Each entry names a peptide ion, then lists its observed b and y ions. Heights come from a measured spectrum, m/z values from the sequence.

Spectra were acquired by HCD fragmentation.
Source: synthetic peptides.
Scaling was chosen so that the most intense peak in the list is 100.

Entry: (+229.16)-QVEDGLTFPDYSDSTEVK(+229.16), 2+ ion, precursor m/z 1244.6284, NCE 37
358.229 97 b1
376.276 81 y1
457.297 30 b2
475.344 55 y2
586.340 38 b3
604.387 19 y3
701.367 100 b4
705.434 13 y4
758.388 40 b5
792.466 53 y5
871.472 41 b6
907.493 8 y6
972.520 28 b7
994.525 12 y7
1119.588 15 b8
1157.589 16 y8
1331.668 8 b10
1369.668 19 y10
1516.737 6 y11
1617.785 5 y12

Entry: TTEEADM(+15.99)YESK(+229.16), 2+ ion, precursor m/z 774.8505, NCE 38
203.103 21 b2
332.145 9 b3
376.276 36 y1
451.728 2 y5 2+
461.188 10 b4
463.308 100 y2
532.225 2 b5
592.350 77 y3
647.252 4 b6
755.414 70 y4
902.449 12 y5
1017.476 13 y6
1088.513 9 y7
1217.556 2 y8
1346.598 1 y9

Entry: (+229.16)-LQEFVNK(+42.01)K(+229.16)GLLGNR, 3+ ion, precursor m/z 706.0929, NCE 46
175.119 62 y1
343.254 72 b1
346.183 20 y3
459.267 17 y4
471.313 71 b2
572.352 44 y5
600.355 100 b3
629.373 32 y6
744.453 13 b8 2+
747.424 65 b4
772.964 15 b9 2+
846.492 21 b5
960.535 16 b6
1270.779 10 y9
1369.848 9 y10

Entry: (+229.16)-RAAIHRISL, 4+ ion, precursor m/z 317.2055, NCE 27
110.071 25 imm. H
132.102 15 y1
193.639 6 b1 2+
219.134 16 y2
229.158 3 b2 2+
260.168 10 b5 3+
264.676 11 b3 2+
312.201 100 b6 3+
313.193 4 y5 2+
321.218 18 b4 2+
349.896 14 b7 3+
378.907 60 b8 3+
389.748 15 b5 2+
467.798 5 b6 2+
488.319 15 y4
625.378 7 y5

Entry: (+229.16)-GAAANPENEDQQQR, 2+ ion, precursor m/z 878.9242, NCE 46
175.119 54 y1
287.192 54 b1
303.178 11 y2
358.229 91 b2
429.266 100 b3
431.236 10 y3
500.303 63 b4
559.295 73 y4
614.346 92 b5
674.322 15 y5
711.399 3 b6
803.364 5 y6
840.441 8 b7
917.407 12 y7
954.484 3 b8
1046.450 3 y8
1083.527 2 b9
1143.503 9 y9
1198.554 2 b10
1257.545 2 y10
1328.583 2 y11

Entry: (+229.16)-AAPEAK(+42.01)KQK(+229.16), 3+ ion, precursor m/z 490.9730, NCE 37
301.207 17 b1
316.718 7 y3 2+
372.244 85 b2
376.276 100 y1
401.771 12 y4 2+
437.290 14 y5 2+
504.334 79 y2
548.322 6 b8 2+
550.337 11 y7 2+
585.856 5 y8 2+
598.340 54 b4
632.429 44 y3
669.377 27 b5
802.535 8 y4
839.482 12 b6
873.572 5 y5

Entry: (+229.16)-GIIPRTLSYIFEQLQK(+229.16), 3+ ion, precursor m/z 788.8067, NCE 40
287.192 19 b1
376.276 100 y1
383.760 15 b5 2+
400.276 52 b2
434.284 4 b6 2+
490.826 3 b7 2+
504.334 88 y2
513.360 96 b3
534.342 14 b8 2+
615.874 41 b9 2+
617.418 63 y3
672.416 37 b10 2+
745.477 38 y4
745.950 40 b11 2+
766.514 4 b5
810.472 82 b12 2+
874.520 78 y5
926.530 9 y13 2+
931.043 9 b14 2+
983.072 5 y14 2+
995.072 6 b15 2+
1021.588 45 y6
1067.677 7 b8
1134.672 14 y7
1230.741 15 b9
1297.735 6 y8
1343.825 10 b10
1490.893 6 b11
1619.936 12 b12